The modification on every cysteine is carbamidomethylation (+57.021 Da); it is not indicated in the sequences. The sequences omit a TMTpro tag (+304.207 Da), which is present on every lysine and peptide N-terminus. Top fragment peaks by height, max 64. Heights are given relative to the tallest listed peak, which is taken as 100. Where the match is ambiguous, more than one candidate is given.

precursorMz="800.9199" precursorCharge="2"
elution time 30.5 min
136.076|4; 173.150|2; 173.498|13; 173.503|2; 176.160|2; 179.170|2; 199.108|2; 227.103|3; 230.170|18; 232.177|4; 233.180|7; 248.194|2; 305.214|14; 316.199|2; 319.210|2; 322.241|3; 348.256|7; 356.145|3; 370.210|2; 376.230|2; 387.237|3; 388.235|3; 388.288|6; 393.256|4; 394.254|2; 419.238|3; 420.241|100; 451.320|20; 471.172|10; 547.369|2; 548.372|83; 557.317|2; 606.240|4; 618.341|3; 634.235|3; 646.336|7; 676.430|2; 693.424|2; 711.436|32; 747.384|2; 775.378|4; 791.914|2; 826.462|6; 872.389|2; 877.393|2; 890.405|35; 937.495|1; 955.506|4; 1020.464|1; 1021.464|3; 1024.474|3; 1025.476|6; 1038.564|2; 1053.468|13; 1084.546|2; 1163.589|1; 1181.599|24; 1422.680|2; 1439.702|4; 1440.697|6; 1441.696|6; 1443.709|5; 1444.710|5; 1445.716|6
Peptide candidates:
- DPEEDYPK: very strong, 99%
Mods: only the fixed ones; Theoretical neutral mass: 1599.8277 Da; Mass error: -1.6 ppm; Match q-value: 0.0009; Species: Rattus norvegicus; Neutral mass: 1599.825 Da; Residues the ladder does not order: none
Assignments: 136.08 immonium Y; 199.11 internal PE-CO; 227.10 internal PE; 305.21 cleaved tag; 356.15 internal PEE; 420.24 b1; 451.32 y1; 471.17 internal PEED; 548.37 y2; 618.34 a3; 634.24 internal PEEDY; 646.34 b3; 693.42 y3-H2O; 711.44 y3; 747.38 a4; 775.38 b4; 791.91 precursor-H2O 2+; 826.46 y4; 872.39 b5-H2O; 890.41 b5; 937.50 y5-H2O; 955.51 y5; 1025.48 a6; 1053.47 b6; 1084.55 y6; 1163.59 y7-H2O; 1181.60 y7

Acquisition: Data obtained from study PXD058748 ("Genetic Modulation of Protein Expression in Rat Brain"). Sample source (organism): Rattus norvegicus. Sample conditions: material: whole brain. The peptides come from proteins digested with trypsin. The peptide ions were fragmented by HCD; the mass spectrometer was Orbitrap Fusion.